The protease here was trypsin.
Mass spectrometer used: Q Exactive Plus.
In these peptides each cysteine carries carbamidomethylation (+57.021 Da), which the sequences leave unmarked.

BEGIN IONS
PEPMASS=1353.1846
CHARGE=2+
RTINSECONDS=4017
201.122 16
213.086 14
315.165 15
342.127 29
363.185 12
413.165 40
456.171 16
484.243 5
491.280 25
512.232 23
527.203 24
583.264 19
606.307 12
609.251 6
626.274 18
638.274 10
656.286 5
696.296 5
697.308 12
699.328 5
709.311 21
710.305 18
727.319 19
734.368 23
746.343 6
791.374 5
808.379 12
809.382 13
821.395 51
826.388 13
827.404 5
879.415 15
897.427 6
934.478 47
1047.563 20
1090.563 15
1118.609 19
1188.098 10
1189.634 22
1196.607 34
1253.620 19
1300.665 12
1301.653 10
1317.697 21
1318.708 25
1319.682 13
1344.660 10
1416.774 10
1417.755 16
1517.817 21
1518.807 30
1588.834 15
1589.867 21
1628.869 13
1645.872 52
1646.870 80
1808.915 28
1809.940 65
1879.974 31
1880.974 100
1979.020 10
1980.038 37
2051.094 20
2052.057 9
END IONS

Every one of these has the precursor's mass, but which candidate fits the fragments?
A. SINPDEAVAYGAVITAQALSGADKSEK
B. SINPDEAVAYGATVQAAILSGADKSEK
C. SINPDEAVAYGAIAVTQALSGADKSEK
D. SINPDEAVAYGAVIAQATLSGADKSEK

Choice B (SINPDEAVAYGATVQAAILSGADKSEK).

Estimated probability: 0.99
Identified fragments: 363.185 (y(3)), 491.280 (y(4)), 606.307 (y(5)), 734.368 (y(7)), 821.395 (y(8)), 934.478 (y(9)), 1047.563 (y(10)), 1118.609 (y(11)), 1189.634 (y(12)), 1317.697 (y(13)), 1416.774 (y(14)), 1517.817 (y(15)), 1588.834 (y(16)), 1645.872 (y(17)), 1808.915 (y(18)), 1879.974 (y(19)), 1979.020 (y(20)), 201.122 (b(2)), 315.165 (b(3)), 656.286 (b(6)), 727.319 (b(7)), 826.388 (b(8)), 897.427 (b(9)), 1300.665 (y(13)-NH3), 638.274 (b(6)-H2O), 709.311 (b(7)-H2O), 710.305 (b(7)-NH3), 808.379 (b(8)-H2O), 879.415 (b(9)-H2O), 699.328 (a(7)), 1344.660 (precursor-NH3(2+)), 213.086 (int PD), 342.127 (int PDE), 413.165 (int PDEA), 456.171 (int NPDE), 512.232 (int PDEAV), 1318.708 (y(13) iso1), 1518.807 (y(15) iso1), 1646.870 (y(17) iso1)